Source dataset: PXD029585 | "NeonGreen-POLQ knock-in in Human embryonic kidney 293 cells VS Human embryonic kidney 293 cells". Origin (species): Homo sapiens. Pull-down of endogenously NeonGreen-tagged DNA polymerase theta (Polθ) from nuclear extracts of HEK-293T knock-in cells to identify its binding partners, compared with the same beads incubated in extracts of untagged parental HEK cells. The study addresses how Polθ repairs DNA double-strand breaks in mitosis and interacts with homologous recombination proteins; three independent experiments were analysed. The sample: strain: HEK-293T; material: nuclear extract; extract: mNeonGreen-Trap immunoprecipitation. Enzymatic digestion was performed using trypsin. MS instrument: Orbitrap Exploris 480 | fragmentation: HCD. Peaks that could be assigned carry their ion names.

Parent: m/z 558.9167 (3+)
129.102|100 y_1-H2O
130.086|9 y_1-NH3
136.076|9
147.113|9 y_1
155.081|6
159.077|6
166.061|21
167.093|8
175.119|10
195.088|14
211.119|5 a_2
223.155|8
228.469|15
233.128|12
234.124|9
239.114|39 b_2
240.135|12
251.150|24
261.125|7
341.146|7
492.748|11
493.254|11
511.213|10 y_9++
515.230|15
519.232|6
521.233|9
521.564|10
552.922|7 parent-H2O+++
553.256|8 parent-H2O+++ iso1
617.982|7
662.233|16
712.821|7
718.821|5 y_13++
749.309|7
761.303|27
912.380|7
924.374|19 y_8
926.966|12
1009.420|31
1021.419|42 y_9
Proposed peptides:
1. THTGEKPFTCHECGK - 90%
Modifications: none
Calculated monoisotopic mass: 1673.7290 Da
Error: -0.4 ppm
Source protein: Zinc finger protein 75A (ZNF75A, Q96N20)
Protein's organism: Homo sapiens
Precursor neutral mass: 1673.728 Da